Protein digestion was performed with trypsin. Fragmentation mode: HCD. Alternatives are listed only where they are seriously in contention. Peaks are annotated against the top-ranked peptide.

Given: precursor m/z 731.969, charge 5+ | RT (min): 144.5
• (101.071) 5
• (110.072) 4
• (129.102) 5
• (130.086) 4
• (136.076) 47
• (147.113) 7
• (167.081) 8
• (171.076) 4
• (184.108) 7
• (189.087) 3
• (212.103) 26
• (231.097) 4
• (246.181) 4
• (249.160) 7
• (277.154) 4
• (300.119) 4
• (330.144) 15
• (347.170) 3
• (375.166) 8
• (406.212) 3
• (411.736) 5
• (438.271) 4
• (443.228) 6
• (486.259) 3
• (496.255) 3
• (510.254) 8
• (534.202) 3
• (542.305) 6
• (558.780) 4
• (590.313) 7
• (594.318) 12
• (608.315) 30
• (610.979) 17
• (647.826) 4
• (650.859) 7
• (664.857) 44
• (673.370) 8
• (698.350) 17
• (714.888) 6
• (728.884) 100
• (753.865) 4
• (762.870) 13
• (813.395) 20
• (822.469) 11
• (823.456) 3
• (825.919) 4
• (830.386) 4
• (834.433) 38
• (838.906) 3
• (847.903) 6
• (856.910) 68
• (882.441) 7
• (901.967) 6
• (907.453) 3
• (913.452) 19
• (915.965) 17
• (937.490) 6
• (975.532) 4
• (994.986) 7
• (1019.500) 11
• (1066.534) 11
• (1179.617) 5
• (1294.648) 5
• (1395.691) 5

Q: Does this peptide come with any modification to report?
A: Yes, record carbamidomethylation on C29.

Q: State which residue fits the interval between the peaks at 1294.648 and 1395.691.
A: Gap of 101.043 observed, consistent with residue mass 101.048 for threonine (T).

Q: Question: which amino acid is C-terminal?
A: Lysine, i.e. K.

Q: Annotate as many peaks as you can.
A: y1 (147.113), y2 (246.181), y3 (406.212), y6 (822.469), y6²⁺ (411.736), y7 (937.490), y8 (1066.534), y9 (1179.617), y9²⁺ (590.313), y10 (1294.648), y10²⁺ (647.826), y11 (1395.691), y11²⁺ (698.350), y12²⁺ (762.870), y13²⁺ (813.395), y14²⁺ (856.910), y15²⁺ (913.452), y16²⁺ (994.986), b5 (542.305), b8 (882.441), b9 (1019.500), b9²⁺ (510.254), b10²⁺ (558.780), b11²⁺ (608.315), b12²⁺ (664.857), b13²⁺ (728.884), b13³⁺ (486.259), b15²⁺ (834.433), b16²⁺ (915.965), b16³⁺ (610.979), y1-H2O (129.102), y1-NH3 (130.086), y12-H2O²⁺ (753.865), y14-H2O²⁺ (847.903), b15-NH3²⁺ (825.919), b16-NH3²⁺ (907.453), int. ST-H2O (171.076), int. NP-CO (184.108), int. ST (189.087), int. NP (212.103), int. TE (231.097), int. YL-CO (249.160), int. YL (277.154), int. PNY (375.166), int. PVIQ (438.271), immonium Q (101.071), immonium H (110.072), immonium Y (136.076)

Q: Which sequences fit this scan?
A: {"LRSANPQDHPVIQPNYLSTETDIEDFRLC[+57.0215]VK": "99%"}

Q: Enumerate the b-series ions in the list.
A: b5, b8, b9, b10, b11, b12, b13, b15 and b16.

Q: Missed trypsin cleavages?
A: Cleavage was missed after R2 and R27, for a total of 2.